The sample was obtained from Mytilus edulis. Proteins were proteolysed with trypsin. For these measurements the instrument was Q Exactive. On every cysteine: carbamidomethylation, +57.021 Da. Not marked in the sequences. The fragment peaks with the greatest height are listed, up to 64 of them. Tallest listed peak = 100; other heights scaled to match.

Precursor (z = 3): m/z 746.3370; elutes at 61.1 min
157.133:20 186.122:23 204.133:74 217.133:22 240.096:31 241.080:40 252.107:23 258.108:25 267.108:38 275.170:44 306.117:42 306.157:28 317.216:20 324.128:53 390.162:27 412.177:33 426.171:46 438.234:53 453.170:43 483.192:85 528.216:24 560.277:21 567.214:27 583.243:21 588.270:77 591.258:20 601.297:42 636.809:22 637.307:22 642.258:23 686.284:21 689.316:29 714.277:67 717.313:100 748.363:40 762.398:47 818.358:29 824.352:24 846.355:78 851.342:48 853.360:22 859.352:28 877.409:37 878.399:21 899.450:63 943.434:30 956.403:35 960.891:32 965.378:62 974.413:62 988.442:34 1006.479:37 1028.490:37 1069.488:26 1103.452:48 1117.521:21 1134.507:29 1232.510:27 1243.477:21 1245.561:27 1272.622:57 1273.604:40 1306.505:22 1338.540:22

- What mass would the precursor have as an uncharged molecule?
  Neutral mass = 3 × (m/z − 1.00728) = 2235.989 Da.

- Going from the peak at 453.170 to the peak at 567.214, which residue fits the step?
  The gap comes to 114.044. The residue that fits is asparagine (N), residue mass 114.043.

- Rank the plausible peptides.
  1. GEHENFHNPFEHTETNIGK [0.99]

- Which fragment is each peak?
  y(2) 204.133 | y(3) 317.216 | y(7) 762.398 | y(8) 899.450 | y(9) 1028.490 | y(11) 1272.622 | y(11)++ 636.809 | b(3) 324.128 | b(4) 453.170 | b(5) 567.214 | b(6) 714.277 | b(7) 851.342 | b(7)++ 426.171 | b(8) 965.378 | b(8)++ 483.192 | b(11) 1338.540 | b(16)++ 960.891 | y(2)-H2O 186.122 | b(3)-H2O 306.117 | a(6) 686.284 | internal-HENF 528.216 | y(11)++ isotope 637.307